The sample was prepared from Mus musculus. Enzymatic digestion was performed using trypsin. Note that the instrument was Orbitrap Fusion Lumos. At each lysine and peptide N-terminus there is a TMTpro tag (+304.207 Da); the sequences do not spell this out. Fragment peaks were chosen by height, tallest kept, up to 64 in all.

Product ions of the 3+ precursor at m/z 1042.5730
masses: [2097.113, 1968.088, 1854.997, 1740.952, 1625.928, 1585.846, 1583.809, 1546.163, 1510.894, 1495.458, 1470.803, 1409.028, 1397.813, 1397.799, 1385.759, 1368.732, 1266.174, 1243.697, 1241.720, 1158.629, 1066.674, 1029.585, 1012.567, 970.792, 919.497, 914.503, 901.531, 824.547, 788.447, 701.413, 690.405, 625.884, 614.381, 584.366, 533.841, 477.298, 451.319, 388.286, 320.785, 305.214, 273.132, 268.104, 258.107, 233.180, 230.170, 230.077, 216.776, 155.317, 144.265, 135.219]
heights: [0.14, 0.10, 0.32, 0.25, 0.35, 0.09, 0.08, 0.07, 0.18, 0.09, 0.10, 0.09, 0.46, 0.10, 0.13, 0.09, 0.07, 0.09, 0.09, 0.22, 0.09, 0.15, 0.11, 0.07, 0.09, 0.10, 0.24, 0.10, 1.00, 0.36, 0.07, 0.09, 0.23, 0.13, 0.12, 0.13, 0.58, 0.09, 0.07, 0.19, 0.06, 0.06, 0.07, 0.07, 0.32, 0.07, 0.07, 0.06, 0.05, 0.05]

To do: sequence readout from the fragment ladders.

The precursor ion (m/z 1042.5730, charge 3+) has a neutral mass of 3124.697 Da.

y ladder as read from the C-terminus, with water plus a proton (19.018) as the base:
y1 451.319: +432.301 = K(+304.21)
y2 614.381: +163.062 = Y
y3 701.413: +87.032 = S
y4 788.447: +87.034 = S
y5 901.531: +113.084 = L/I
y6 1029.585: +128.054 = Q
y7 1158.629: +129.044 = E
y9 1385.759: +227.130 = perhaps A + R, or L/I + N, or Q + V (order unknown)
From the end of the y ladder to the whole peptide (MH+): 1739.95 = a gap that this step does not resolve

b ladder from the N-terminus, baseline proton = 1.007:
b2 824.547: +823.540 = perhaps K(+304.21) + S, after taking off the terminal +304.21 (order unknown)
b4 1066.674: +242.127 = perhaps E + L/I (order unknown)
b 1397.813: +331.139 = a gap that this step does not resolve
b 1510.894: +113.081 = L/I
b 1625.928: +115.034 = D
b 1740.952: +115.024 = maybe D
b 1854.997: +114.045 = N
b 1968.088: +113.091 = L/I
b 2097.113: +129.025 = E

That gives [gap 823.540][gap 242.127][gap 331.139]LD[gap 115.024]NLEQLSSYK; these steps do not settle the rest. L is written for L/I.

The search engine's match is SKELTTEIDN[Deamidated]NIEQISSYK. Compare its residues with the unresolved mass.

823.540 Da is [TMTpro]-SK[TMTpro], whose residues add up to 823.541.
242.127 Da is EL, whose residues add up to 242.127.
331.139 Da is TTE, whose residues add up to 331.138.
115.024 Da is N[Deamidated], whose residues add up to 115.027.
Its calculated mass is 3124.696 Da, and the precursor gives 3124.697.

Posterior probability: 95%
Labelled peaks: 451.32 y1, 614.38 y2, 701.41 y3, 788.45 y4, 901.53 y5, 1029.59 y6, 1158.63 y7, 1385.76 y9, 824.55 b2, 477.30 b3 2+, 1066.67 b4, 533.84 b4 2+, 584.37 b5 2+, 1397.81 b7, 1510.89 b8, 1625.93 b9, 1740.95 b10, 1855.00 b11, 1968.09 b12, 2097.11 b13, 1012.57 y6-NH3, 1368.73 y9-NH3, 625.88 b6-H2O 2+, 690.41 b7-H2O 2+, 230.08 internal N[Deamidated]N, 258.11 internal EQ, 305.21 tag ion